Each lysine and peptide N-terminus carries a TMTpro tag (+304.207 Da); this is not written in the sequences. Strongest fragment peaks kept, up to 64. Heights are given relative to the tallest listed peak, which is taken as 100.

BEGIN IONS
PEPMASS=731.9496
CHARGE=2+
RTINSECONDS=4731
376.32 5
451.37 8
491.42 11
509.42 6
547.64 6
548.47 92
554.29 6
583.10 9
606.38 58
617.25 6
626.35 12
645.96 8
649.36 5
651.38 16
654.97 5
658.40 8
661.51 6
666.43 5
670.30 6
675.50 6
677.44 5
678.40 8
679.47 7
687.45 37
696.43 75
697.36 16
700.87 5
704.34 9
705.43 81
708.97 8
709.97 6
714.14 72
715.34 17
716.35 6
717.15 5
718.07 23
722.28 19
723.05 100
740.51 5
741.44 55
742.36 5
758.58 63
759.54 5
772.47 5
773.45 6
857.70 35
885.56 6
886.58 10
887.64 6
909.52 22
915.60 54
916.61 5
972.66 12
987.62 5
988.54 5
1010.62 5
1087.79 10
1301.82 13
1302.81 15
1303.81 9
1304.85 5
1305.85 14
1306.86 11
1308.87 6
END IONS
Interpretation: WDVPIPK
Probability: 98%
Mods: only the fixed ones; Formula: C58[13C]14H113N11[15N]4O16; Theoretical neutral mass: 1461.8841 Da; Precursor mass error: +0.4 ppm; Intensity explained: 49%; Organism: Drosophila melanogaster; Observed mass: 1461.885 Da; Order taken from the database: none
What each peak is:
mz,ion
451.37,y(1)+
491.42,b(1)+
548.47,y(2)+
606.38,b(2)+
661.51,y(3)+
677.44,a(3)+
687.45,b(3)-H2O+
705.43,b(3)+
723.05,parent-H2O++
758.58,y(4)+
759.54,y(4)+ iso1
857.70,y(5)+
915.60,b(5)+
916.61,b(5)+ iso1
972.66,y(6)+

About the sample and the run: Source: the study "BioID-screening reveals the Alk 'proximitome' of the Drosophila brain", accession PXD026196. In terms of species, the sample is from Drosophila melanogaster. Sample details: material: larval brain; extract: streptavidin pull-down of biotinylated proteins. Cleavage enzyme: trypsin. Fragment spectra were generated by CID and measured on Orbitrap Fusion Lumos. Fragment m/z values are accurate only to about 0.5.